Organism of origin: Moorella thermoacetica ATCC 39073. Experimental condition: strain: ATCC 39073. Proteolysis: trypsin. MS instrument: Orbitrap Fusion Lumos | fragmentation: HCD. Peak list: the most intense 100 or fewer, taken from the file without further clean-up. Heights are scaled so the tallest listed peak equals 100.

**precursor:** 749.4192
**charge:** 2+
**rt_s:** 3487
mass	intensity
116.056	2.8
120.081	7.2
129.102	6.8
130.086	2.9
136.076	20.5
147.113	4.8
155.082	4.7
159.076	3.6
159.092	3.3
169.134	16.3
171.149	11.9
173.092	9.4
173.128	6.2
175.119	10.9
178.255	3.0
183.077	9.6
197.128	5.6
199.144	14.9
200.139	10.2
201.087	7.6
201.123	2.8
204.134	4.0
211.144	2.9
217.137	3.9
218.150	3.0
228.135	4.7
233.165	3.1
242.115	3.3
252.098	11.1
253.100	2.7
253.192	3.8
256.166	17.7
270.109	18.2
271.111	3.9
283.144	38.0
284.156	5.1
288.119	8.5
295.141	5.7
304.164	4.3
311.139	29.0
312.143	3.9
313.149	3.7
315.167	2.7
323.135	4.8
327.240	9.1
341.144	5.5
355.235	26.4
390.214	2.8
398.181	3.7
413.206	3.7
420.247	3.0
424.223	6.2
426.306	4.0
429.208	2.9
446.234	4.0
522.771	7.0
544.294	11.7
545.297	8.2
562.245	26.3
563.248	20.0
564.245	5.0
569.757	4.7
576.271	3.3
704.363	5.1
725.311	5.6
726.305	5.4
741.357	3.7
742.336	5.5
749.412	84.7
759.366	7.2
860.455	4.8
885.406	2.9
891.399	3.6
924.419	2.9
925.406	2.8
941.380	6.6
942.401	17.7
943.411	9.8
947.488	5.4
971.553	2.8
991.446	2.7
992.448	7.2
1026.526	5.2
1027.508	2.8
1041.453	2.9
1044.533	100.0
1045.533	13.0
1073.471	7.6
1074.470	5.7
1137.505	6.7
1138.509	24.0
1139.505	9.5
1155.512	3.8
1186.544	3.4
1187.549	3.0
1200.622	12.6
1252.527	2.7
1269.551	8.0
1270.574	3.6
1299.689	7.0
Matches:
1. VVVGVPSGVTAVEER - confident, 99%
Elemental formula: C65H112N18O22
Theoretical neutral mass: 1496.8199 Da
Share of listed intensity explained: 28%
Backbone bonds with an ion: 9 of 14
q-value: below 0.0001
Neutral mass: 1496.824 Da
Annotation: 171.149 = a2, 175.119 = y1, 199.144 = b2, 242.115 = internal-PSG, 256.166 = internal-VVG, 304.164 = y2, 327.240 = a4, 355.235 = b4, 522.771 = y10++, 704.363 = y6, 860.455 = y8, 947.488 = y9, 1026.526 = y10-H2O, 1027.508 = y10-NH3, 1044.533 = y10, 1045.533 = y10 isotope, 1200.622 = y12, 1299.689 = y13